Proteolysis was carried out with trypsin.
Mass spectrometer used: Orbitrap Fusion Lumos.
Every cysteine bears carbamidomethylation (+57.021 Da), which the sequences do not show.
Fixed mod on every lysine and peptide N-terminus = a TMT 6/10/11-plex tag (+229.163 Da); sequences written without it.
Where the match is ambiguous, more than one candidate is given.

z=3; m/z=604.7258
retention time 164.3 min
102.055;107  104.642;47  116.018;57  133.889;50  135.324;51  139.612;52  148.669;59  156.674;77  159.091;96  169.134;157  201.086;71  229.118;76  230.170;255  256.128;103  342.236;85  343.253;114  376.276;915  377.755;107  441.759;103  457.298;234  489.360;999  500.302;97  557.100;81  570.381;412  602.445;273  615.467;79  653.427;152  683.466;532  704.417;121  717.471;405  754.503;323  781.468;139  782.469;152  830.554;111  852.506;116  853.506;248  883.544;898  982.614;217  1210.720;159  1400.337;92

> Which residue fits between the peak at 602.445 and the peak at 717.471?
The match is asparagine (N) with deamidation: gap 115.026, residue mass 115.027.

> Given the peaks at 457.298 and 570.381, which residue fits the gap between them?
The match is leucine or isoleucine (L/I): gap 113.083, residue mass 113.084.

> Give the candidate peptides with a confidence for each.
NLLLAEVIN[+0.9840]IIK (very high)

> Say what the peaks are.
489.36 (y2), 376.28 (y1), 883.54 (b6), 683.47 (b4), 570.38 (b3), 717.47 (y4), 754.50 (b5), 602.45 (y3), 230.17 (cleaved tag), 457.30 (b2), 982.61 (b7), 1210.72 (b9), 830.55 (y5), 102.06 (imm. E), 229.12 (internal EV), 201.09 (internal AE)

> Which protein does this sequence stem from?
4-aminobutyrate aminotransferase, mitochondrial (ABAT, A0ABI7WPM3), residues 389 to 400.

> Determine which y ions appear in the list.
y1, y2, y3, y4 and y5.